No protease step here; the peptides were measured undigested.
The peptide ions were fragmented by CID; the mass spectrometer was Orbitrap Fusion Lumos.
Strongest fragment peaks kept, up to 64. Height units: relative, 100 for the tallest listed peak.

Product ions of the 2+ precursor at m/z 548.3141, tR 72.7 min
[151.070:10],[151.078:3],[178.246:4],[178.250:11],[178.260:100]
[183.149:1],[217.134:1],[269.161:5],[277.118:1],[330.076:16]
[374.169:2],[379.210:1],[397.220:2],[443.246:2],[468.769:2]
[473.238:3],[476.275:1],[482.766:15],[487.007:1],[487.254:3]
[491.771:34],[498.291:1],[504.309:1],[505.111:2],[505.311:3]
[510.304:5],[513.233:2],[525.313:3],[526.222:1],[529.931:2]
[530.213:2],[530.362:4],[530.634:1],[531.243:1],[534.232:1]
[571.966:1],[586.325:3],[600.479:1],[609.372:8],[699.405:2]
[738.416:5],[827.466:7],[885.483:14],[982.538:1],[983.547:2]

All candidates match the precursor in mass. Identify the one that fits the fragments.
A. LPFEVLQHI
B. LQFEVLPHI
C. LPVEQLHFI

Final answer: A, LPFEVLQHI.

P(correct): 99%
Peaks accounted for:
491.771 → y8++
482.766 → b8++
885.483 → y7+
609.372 → y5+
827.466 → b7+
738.416 → y6+
510.304 → y4+
269.161 → y2+
487.254 → b4+
586.325 → b5+
473.238 → internal PFEV
443.246 → y7++
397.220 → y3+
374.169 → internal PFE
699.405 → b6+
183.149 → a2+
982.538 → y8+
379.210 → y3-H2O+